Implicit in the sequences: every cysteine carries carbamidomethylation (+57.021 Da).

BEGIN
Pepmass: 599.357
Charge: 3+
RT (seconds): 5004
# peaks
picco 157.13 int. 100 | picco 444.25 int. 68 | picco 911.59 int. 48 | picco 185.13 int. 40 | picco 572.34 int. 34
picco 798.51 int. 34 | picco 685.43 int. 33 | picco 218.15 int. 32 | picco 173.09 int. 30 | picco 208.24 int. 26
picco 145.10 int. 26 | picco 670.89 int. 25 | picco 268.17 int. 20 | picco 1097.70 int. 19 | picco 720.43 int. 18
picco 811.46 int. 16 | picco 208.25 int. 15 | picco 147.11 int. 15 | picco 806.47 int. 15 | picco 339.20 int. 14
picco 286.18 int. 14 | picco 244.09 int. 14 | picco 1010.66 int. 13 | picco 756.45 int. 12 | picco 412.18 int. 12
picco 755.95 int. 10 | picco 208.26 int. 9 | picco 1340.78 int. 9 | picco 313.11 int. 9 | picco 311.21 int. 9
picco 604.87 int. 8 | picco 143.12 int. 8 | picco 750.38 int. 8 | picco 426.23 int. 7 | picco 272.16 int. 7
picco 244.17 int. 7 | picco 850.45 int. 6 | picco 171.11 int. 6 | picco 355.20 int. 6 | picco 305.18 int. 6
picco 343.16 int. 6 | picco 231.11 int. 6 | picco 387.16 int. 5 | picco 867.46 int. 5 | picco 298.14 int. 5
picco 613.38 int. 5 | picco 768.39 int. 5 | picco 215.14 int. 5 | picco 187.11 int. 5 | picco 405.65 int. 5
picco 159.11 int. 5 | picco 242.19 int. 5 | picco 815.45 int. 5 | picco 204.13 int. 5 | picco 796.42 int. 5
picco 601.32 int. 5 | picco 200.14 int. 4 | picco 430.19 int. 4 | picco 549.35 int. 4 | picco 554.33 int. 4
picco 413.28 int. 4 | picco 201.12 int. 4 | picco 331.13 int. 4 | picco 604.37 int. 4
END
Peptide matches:
1. ALTAVDQSVLLLKPEAK: high, 99%
Elemental formula: C81H142N20O25
Calculated mass: 1795.0455 Da
Explained intensity: 84%
Bond coverage: 14 of 16
Taxon: Mus musculus
Measured neutral mass: 1795.049 Da
Order not shown by the fragments: A1-L2, P14-E15
Ions assigned:
m/z 143.12: internal-AV-CO
m/z 145.10: internal-TA-CO
m/z 147.11: y1
m/z 157.13: a2
m/z 159.11: internal-SV-CO
m/z 171.11: internal-AV
m/z 173.09: internal-TA
m/z 185.13: b2
m/z 187.11: internal-SV
m/z 200.14: y2-H2O
m/z 201.12: y2-NH3
m/z 215.14: internal-LT
m/z 218.15: y2
m/z 242.19: internal-LK
m/z 244.09: internal-DQ
m/z 268.17: b3-H2O
m/z 272.16: internal-TAV
m/z 286.18: b3
m/z 298.14: internal-PEA
m/z 313.11: internal-DQS-H2O
m/z 331.13: internal-DQS
m/z 339.20: b4-H2O
m/z 343.16: internal-VDQ
m/z 355.20: internal-KPE
m/z 413.28: internal-SVLL
m/z 426.23: y4-H2O
m/z 430.19: internal-VDQS
m/z 444.25: y4
m/z 549.35: y10 2+
m/z 554.33: y5-H2O
m/z 572.34: y5
m/z 604.37: y11-H2O 2+
m/z 604.87: y11-NH3 2+
m/z 613.38: y11 2+
m/z 670.89: y12 2+
m/z 685.43: y6
m/z 720.43: y13 2+
m/z 755.95: y14 2+
m/z 756.45: y14 2+ isotope
m/z 768.39: b8-H2O
m/z 798.51: y7
m/z 806.47: y15 2+
m/z 867.46: b9-H2O
m/z 911.59: y8
m/z 1010.66: y9
m/z 1097.70: y10
m/z 1340.78: y12

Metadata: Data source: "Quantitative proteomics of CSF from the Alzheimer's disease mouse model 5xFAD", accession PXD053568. The sample was taken from Mus musculus. Sample conditions: material: cerebrospinal fluid. Cleavage enzyme: trypsin. Recorded with HCD fragmentation (instrument: Q Exactive HF).